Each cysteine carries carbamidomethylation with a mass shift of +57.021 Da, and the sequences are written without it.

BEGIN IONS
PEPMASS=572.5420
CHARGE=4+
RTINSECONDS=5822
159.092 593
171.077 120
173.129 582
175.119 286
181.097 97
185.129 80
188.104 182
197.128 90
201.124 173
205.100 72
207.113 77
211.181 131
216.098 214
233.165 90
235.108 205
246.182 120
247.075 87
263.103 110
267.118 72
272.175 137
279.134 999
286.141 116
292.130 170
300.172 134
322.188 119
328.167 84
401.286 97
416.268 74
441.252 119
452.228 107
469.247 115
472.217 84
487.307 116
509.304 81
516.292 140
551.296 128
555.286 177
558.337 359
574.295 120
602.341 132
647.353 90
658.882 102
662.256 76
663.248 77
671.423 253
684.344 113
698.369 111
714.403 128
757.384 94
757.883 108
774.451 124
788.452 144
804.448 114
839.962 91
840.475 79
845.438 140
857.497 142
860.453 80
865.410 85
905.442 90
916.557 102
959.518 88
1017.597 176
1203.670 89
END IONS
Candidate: NTMDFAYQLWTKDGKEIVK
Estimated probability: 99%
Mods: none | Molecular formula: C104H159N25O31S | Explained intensity: 25% | Bonds covered: 9 of 18
Peak identities: imm W at 159.09, a2 at 188.10, b2 at 216.10, y2 at 246.18, y9 2+ at 509.30, y10 2+ at 602.34, y11 2+ at 658.88, b6-H2O at 662.26, b6-NH3 at 663.25, y12-NH3 2+ at 714.40, y7 at 788.45, y13 2+ at 804.45, y14 2+ at 839.96, y8 at 916.56, y9 at 1017.60, y10 at 1203.67

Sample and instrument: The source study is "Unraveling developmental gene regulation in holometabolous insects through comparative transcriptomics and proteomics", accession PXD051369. The sample is from Bombyx mori. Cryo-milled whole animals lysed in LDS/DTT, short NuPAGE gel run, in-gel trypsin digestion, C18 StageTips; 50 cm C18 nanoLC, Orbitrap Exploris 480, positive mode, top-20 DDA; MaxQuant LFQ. Peptides were generated by digestion with trypsin. Spectra were recorded on Orbitrap Exploris 480 using HCD fragmentation.